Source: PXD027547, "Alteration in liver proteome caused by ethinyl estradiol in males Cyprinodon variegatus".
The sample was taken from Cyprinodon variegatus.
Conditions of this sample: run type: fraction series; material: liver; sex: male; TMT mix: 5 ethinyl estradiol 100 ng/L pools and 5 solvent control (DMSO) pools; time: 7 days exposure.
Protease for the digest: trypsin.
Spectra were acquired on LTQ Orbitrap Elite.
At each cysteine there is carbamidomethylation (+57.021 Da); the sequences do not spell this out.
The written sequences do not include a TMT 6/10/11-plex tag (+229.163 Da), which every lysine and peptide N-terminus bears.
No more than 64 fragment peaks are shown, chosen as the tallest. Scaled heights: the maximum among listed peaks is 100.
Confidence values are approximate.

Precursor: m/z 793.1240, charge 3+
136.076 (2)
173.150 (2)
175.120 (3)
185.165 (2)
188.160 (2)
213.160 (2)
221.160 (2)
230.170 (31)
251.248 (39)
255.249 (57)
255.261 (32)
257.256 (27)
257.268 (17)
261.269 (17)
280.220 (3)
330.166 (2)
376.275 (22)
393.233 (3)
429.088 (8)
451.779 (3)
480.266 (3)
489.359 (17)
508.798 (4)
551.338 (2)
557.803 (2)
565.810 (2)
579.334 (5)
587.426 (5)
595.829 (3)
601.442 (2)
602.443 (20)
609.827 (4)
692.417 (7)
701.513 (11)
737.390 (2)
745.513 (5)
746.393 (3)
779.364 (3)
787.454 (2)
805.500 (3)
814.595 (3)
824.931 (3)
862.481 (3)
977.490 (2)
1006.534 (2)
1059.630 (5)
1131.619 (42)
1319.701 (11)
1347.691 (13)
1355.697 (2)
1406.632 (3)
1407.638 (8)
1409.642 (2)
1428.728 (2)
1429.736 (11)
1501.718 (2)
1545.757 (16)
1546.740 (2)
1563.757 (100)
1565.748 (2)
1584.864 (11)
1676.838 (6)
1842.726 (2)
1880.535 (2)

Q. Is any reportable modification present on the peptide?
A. No, none to report.

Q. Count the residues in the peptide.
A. It contains 14 residues.

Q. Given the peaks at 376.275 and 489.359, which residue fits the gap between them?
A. Peak-to-peak difference 113.084; matches leucine or isoleucine (L/I), residue mass 113.084.

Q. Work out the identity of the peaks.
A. y1 at 376.28, y2 at 489.36, y3 at 602.44, y4 at 701.51, y5 at 814.60, b1 at 587.43, b3^2 at 451.78, b4^2 at 508.80, b5 at 1131.62, b6^2 at 609.83, b7 at 1347.69, b9 at 1563.76, b10 at 1676.84, b5-NH3^2 at 557.80, b9-H2O at 1545.76, b9-NH3 at 1546.74, a2 at 745.51, a7 at 1319.70, p-NH3^3 at 787.45, internal IV-CO at 185.17, internal IV at 213.16, internal TDI at 330.17, intact tag at 230.17

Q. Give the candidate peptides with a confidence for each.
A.
1) KWENDSETDIVIIK | 0.99

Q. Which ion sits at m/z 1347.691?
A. m/z 1347.691 is due to b7, that is, the first 7 residues (KWENDSE), charge 1+.

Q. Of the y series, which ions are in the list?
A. y1, y2, y3, y4 and y5.